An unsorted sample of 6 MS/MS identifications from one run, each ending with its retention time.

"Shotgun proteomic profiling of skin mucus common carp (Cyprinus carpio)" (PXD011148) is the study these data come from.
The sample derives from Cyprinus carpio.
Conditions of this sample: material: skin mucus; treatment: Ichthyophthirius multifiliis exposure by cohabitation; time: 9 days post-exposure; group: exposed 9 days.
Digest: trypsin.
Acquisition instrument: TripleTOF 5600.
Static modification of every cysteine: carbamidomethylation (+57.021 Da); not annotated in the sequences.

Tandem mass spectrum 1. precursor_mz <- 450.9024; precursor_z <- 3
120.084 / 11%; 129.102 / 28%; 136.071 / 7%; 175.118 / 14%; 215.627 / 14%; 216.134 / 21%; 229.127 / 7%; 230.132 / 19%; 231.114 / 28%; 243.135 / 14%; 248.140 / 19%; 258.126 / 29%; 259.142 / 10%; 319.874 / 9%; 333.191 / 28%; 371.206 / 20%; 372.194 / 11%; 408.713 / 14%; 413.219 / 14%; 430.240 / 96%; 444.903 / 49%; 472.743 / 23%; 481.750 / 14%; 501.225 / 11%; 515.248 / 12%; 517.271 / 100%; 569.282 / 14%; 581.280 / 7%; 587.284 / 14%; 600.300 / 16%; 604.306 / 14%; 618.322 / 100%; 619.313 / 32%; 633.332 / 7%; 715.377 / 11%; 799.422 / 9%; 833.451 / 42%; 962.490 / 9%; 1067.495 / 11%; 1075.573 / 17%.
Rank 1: QFLESKTSPSAR (confidence 98%)
Interpreted peaks: 120.08 imm. F; 175.12 y1; 215.63 y4^2+; 216.13 internal SK; 229.13 y2-17; 243.14 internal LE; 248.14 a2; 258.13 b2-18; 259.14 y5^2+; 333.19 y3; 371.21 b3-18; 372.19 b3-17; 408.71 b7-18^2+; 413.22 y4-17; 430.24 y4; 444.90 parent-18^3+; 472.74 y9-18^2+; 481.75 y9^2+; 501.23 b4-17; 517.27 y5; 587.28 b5-18; 600.30 y6-18; 618.32 y6; 715.38 b6-18; 833.45 y8; 962.49 y9; 1075.57 y10
Eluted at 13.7 min

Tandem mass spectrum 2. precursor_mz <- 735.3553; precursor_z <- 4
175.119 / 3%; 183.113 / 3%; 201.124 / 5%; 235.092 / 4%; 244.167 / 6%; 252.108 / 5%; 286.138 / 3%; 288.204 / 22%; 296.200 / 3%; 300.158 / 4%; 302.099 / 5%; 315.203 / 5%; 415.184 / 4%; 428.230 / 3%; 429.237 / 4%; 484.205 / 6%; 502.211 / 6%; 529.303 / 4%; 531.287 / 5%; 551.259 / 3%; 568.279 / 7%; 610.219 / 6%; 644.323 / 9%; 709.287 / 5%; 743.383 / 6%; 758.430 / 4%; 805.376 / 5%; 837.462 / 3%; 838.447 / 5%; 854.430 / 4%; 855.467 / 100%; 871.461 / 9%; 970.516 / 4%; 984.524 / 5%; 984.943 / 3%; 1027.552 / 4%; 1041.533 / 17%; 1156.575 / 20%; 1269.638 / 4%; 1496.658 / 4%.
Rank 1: NHDNEVM(ox)ELRNQISQSGVQVDVDAPK (confidence 99%)
Interpreted peaks: 244.17 y2; 252.11 b2; 286.14 internal VDA; 315.20 y3; 529.30 y5; 610.22 b5; 644.32 y6; 709.29 b6; 743.38 y7; 805.38 b13^2+; 854.43 y8-17; 871.46 y8; 970.52 y9; 984.94 b17^2+; 1027.55 y10; 1156.58 y21-17^2+; 1496.66 b12
Eluted at 53.0 min

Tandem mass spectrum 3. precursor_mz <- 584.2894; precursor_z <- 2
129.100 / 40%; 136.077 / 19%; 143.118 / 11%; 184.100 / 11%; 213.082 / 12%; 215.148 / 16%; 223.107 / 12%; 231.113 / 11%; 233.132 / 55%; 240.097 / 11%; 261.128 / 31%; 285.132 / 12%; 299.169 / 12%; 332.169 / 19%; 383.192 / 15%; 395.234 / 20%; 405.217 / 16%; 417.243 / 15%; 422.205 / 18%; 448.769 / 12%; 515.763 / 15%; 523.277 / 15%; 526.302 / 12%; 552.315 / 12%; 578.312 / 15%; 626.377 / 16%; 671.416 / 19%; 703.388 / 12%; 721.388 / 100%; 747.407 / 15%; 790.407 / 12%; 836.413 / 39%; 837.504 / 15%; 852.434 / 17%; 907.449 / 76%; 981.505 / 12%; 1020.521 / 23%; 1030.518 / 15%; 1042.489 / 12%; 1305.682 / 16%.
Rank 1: M(ox)LADPTGAFTK (confidence 99%)
Interpreted peaks: 233.13 a2; 261.13 b2; 332.17 b3; 383.19 b4-64; 395.23 y3; 523.28 y5; 703.39 y7-18; 721.39 y7; 836.41 y8; 907.45 y9; 1020.52 y10
Eluted at 32.4 min

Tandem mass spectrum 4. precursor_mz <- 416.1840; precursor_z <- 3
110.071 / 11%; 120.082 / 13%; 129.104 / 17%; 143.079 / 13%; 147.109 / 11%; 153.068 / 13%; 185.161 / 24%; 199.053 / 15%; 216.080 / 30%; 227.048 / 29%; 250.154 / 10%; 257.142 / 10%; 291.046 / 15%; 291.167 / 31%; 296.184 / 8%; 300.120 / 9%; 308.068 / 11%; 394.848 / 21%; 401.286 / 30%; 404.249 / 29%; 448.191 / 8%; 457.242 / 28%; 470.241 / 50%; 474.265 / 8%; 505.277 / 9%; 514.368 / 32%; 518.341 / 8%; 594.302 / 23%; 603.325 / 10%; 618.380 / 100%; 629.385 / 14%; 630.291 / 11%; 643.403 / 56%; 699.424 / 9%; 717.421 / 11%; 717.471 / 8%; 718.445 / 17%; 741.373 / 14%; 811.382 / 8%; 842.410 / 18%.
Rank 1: CM(ox)PTFHFYK (confidence 99%)
Interpreted peaks: 110.07 imm. H; 120.08 imm. F; 308.07 b2; 394.85 parent-64^3+; 457.24 y3; 470.24 y7^2+; 594.30 y4; 741.37 y5; 842.41 y6
Eluted at 28.0 min

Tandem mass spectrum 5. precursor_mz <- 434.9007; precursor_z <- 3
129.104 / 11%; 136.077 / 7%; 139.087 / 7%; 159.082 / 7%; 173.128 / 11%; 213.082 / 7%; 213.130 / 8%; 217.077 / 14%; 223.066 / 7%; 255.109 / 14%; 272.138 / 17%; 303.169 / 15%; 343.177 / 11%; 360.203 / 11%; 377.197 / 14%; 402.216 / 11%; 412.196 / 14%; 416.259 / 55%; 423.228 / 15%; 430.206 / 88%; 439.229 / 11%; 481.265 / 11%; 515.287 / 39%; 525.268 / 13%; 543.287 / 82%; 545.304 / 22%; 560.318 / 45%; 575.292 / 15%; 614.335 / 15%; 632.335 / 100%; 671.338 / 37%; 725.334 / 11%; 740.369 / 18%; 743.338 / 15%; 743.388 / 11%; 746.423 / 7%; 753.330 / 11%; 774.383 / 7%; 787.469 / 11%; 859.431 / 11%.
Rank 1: DRASLQSEIQR (confidence 90%)
Interpreted peaks: 255.11 b2-17; 272.14 b2; 343.18 b3; 412.20 b4-18; 416.26 y3; 430.21 b4; 525.27 b5-18; 543.29 b5; 545.30 y4; 614.34 y5-18; 632.34 y5; 671.34 b6; 740.37 b7-18
Eluted at 16.4 min

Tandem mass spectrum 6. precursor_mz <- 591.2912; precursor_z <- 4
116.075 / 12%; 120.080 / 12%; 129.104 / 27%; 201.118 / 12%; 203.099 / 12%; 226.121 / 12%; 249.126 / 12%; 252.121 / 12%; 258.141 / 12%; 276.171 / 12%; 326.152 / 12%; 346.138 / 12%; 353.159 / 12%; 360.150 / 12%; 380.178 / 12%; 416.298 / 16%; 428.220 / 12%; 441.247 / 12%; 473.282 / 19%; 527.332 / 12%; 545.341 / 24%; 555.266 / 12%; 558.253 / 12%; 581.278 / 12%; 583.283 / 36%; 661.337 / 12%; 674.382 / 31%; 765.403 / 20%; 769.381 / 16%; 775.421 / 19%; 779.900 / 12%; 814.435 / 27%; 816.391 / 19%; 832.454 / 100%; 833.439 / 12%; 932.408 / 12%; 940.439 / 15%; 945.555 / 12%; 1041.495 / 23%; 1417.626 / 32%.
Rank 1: STKEHLEDTFNDLGTEELKR (confidence 99%)
Interpreted peaks: 120.08 imm. F; 416.30 y3; 428.22 b4-18; 527.33 y4-18; 545.34 y4; 583.28 b5; 661.34 y11^2+; 674.38 y5; 769.38 y13^2+; 775.42 y6; 814.44 y7-18; 832.45 y7; 940.44 b8; 1041.50 b9; 1417.63 b12
Eluted at 41.8 min